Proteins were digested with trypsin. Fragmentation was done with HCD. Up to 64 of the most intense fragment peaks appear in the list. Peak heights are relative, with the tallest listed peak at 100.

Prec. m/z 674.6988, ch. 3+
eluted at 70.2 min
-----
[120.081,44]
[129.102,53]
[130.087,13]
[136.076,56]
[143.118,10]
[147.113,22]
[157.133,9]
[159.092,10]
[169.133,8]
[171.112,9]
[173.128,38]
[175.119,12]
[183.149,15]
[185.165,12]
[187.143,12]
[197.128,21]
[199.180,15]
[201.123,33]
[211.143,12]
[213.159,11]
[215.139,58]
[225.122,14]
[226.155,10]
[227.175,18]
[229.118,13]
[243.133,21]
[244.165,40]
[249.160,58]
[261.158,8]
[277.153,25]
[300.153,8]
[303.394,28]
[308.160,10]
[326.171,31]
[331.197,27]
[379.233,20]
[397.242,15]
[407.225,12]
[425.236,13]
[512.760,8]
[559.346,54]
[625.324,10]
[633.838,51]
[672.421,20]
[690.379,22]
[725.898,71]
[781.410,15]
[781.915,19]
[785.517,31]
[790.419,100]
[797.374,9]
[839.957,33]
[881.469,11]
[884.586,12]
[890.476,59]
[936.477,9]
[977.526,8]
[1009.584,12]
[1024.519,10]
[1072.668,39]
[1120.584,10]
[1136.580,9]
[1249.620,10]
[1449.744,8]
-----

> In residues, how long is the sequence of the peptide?
18 residues in total.

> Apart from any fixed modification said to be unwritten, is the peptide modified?
No reportable modification.

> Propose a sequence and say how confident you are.
ELTVEAIPRPEDLLDSPK
Confidence: 0.99
Next best: none

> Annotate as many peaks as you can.
y1 +K: 147.113
y2 +P: 244.165
y3 +S: 331.197
y11(2+): 633.838
y12(2+) +I: 690.379
y13(2+) +A: 725.898
y14(2+) +E: 790.419
y15(2+) +V: 839.957
y16(2+) +T: 890.476
b2 +EL: 243.133
y1-H2O: 129.102
y1-NH3: 130.087
y2-H2O: 226.155
y14-H2O(2+): 781.410
y16-H2O(2+): 881.469
b2-H2O: 225.122
b3-H2O: 326.171
b4-H2O: 425.236
b6-H2O: 625.324
a2: 215.139
internal TV-CO: 173.128
internal IP-CO: 183.149
internal LL-CO: 199.180
internal TV: 201.123
internal IP: 211.143
internal LL: 227.175
internal VE: 229.118
internal VEA: 300.153
y14-H2O(2+)+i: 781.915

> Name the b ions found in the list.
b2.

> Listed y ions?
y1, y2, y3, y11, y12, y13, y14, y15 and y16.